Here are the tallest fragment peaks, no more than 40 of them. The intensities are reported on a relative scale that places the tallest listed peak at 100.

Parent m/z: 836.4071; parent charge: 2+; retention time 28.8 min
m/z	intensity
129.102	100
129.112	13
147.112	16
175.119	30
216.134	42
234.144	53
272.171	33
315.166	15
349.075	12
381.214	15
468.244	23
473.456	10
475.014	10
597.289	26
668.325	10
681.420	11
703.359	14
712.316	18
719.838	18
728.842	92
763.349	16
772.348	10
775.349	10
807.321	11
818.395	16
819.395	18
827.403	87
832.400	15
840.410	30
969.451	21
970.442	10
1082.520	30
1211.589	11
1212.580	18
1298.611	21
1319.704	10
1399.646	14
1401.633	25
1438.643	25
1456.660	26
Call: SKGTSELEKDESFSK (prob. 99%)
Modifications: none
Elemental formula: C70H114N18O29
Calculated monoisotopic mass: 1670.7999 Da
Intensity explained: 72%
Bond coverage: 13 of 14
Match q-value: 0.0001
Stretches of unproven order: S1-K2
Explained peaks: 129.102 -> y1-H2O, 147.112 -> y1, 216.134 -> b2, 234.144 -> y2, 381.214 -> y3, 468.244 -> y4, 597.289 -> y5, 703.359 -> b7, 712.316 -> y6, 719.838 -> b13²⁺, 728.842 -> y13²⁺, 763.349 -> b14²⁺, 827.403 -> precursor-H2O²⁺, 832.400 -> b8, 840.410 -> y7, 969.451 -> y8, 1082.520 -> y9, 1211.589 -> y10, 1298.611 -> y11, 1399.646 -> y12, 1438.643 -> b13, 1456.660 -> y13

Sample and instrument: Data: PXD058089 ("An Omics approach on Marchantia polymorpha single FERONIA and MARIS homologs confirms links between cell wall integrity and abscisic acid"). The sample is from Marchantia polymorpha. Conditions of this sample: run type: fraction series; material: thallus with rhizoids; pooled conditions: Tak-1, Tak-2, Mpfer-1, Mpmri-1; extract: strong cation exchange fractionation; fraction: SCX fraction 7. Digested with trypsin. The measurements used Q Exactive Plus as the mass spectrometer and HCD for fragmentation.